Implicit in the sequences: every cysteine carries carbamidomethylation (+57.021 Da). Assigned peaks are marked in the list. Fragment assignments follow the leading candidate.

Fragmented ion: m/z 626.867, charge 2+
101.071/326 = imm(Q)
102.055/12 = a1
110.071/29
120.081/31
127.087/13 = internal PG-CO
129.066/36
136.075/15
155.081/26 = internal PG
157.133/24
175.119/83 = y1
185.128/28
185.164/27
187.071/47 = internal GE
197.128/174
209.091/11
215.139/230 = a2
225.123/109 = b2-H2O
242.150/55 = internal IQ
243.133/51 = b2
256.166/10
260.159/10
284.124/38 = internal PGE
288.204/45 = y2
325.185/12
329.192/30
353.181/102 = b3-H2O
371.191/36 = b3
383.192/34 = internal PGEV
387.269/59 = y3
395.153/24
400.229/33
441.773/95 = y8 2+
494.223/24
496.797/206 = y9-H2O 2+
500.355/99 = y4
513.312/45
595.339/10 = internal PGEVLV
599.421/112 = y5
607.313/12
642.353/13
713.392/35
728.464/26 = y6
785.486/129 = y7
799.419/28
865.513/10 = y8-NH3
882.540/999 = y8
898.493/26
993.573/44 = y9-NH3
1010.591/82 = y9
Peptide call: EIQPGEVLVIR - firm
Modifications: none; Calculated mass: 1251.7187 Da; Cleavages seen: 9 of 10; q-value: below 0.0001; Organism: Amycolatopsis mediterranei; Residues the ladder does not order: E1-I2

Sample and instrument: Sample organism: Amycolatopsis mediterranei S699. Sample details: material: cells. Proteolysis was carried out with trypsin. Measurements were performed with Q Exactive as the instrument.